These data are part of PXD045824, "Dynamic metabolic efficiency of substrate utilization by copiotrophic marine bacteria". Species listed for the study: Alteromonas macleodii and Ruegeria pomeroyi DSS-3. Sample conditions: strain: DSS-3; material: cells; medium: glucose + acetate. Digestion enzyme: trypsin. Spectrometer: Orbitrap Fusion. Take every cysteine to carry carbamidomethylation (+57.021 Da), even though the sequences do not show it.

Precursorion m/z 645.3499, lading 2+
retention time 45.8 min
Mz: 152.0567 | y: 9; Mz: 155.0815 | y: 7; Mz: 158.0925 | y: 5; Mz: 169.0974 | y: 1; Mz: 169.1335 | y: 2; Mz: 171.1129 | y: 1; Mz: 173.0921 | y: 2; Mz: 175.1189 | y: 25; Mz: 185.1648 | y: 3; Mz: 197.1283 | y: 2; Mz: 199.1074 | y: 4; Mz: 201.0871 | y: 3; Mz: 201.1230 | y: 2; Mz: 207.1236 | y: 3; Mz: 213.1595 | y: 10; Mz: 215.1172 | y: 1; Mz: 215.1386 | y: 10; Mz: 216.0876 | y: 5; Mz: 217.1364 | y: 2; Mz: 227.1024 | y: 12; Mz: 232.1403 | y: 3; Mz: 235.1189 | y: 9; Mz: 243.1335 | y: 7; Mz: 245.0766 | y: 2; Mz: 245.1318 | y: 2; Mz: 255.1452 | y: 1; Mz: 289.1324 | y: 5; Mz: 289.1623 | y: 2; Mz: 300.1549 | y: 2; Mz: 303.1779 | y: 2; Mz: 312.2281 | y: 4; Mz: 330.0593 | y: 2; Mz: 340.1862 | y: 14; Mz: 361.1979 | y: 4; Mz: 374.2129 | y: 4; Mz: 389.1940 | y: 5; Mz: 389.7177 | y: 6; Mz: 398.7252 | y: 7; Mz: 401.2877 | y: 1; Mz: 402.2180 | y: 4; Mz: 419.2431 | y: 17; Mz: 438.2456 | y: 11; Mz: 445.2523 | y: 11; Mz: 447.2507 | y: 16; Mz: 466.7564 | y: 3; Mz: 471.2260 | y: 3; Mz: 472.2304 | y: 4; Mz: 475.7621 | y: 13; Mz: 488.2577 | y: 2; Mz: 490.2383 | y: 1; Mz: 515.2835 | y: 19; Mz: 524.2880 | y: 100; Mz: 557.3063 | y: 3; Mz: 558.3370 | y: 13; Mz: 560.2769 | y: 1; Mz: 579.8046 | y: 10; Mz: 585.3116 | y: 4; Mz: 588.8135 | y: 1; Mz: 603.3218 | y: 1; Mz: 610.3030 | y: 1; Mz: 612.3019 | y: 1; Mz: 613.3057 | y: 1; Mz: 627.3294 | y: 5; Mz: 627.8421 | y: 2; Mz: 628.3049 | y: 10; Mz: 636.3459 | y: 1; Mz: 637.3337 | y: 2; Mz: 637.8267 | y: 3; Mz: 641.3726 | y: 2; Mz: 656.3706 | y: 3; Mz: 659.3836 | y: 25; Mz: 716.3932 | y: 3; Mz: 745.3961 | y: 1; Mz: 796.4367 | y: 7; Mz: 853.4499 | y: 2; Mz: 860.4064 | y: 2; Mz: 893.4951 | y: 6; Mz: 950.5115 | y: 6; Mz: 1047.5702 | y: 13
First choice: LEPGPHTIAAAGR
Match confidence: 99%
Monoisotopic mass: 1288.6888 Da | Organism: Ruegeria pomeroyi | Order not fixed by the main ion series: none
Fragment matches: 524.2880 is y11(2+), 175.1189 is y1, 659.3836 is y7, 515.2835 is y11-H2O(2+), 447.2507 is y9(2+), 340.1862 is b3, 475.7621 is y10(2+), 1047.5702 is y11, 558.3370 is y6, 227.1024 is internal-EP, 445.2523 is y5, 438.2456 is y9-H2O(2+), 215.1386 is a2, 579.8046 is y12-H2O(2+), 235.1189 is internal-PH, 155.0815 is internal-PG, 796.4367 is y8, 398.7252 is y8(2+), 243.1335 is b2, 950.5115 is y10, 389.7177 is y8-H2O(2+), 893.4951 is y9, 158.0925 is y1-NH3, 389.1940 is internal-PGPH, 374.2129 is y4, 199.1074 is internal-EP-CO, 466.7564 is y10-H2O(2+), 207.1236 is internal-PH-CO, 232.1403 is y2, 303.1779 is y3, 641.3726 is y7-H2O, 636.3459 is p-H2O(2+), 603.3218 is internal-PGPHTI, 613.3057 is b6-H2O, 588.8135 is y12(2+), 490.2383 is internal-PGPHT